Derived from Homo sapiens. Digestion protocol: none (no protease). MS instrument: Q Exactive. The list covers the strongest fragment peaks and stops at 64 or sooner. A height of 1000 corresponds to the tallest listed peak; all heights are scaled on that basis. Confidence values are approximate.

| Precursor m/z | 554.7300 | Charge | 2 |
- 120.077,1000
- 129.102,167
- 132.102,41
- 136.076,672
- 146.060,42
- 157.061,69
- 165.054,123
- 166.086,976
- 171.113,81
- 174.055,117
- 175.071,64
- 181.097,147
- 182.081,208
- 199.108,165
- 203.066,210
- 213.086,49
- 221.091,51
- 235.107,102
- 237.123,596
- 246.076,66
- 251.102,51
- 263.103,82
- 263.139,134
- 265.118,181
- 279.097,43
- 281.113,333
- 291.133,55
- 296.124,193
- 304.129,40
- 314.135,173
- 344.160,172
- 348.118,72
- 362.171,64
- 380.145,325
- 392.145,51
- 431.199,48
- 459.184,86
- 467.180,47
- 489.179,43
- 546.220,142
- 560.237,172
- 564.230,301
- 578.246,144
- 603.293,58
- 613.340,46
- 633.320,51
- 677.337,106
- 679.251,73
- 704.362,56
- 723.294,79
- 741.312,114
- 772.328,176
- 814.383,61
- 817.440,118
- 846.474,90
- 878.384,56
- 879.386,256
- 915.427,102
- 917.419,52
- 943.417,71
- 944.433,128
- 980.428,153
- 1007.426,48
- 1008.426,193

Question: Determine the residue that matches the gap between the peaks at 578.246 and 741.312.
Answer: The match is tyrosine (Y): gap 163.066, residue mass 163.063.

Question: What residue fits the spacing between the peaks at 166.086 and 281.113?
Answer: It works out to 115.027, which fits aspartate (D) (residue mass 115.027).

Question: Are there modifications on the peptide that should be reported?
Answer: No, there is none to report.

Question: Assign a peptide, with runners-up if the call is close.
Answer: TYDPTYSDF [secure]

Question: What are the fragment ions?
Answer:
| m/z | ion |
|---|---|
| 166.086 | y1+ |
| 281.113 | y2+ |
| 265.118 | b2+ |
| 380.145 | b3+ |
| 578.246 | b5+ |
| 741.312 | b6+ |
| 263.103 | y2-H2O+ |
| 459.184 | b4-H2O+ |
| 560.237 | b5-H2O+ |
| 723.294 | b6-H2O+ |
| 237.123 | a2+ |
| 296.124 | int. DPT-H2O |
| 314.135 | int. DPT |
| 344.160 | int. PTY-H2O |
| 362.171 | int. PTY |
| 467.180 | int. TYSD |
| 564.230 | int. PTYSD |
| 136.076 | immonium Y |

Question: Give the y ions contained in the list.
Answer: y1 and y2.

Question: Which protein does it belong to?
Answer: Vitamin D3 receptor (VDR, P11473), residues 142 to 150.

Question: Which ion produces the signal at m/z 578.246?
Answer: mz=578.246; ion=b5+; description=the first 5 residues (TYDPT), charge 1+

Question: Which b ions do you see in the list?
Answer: b2, b3, b5 and b6.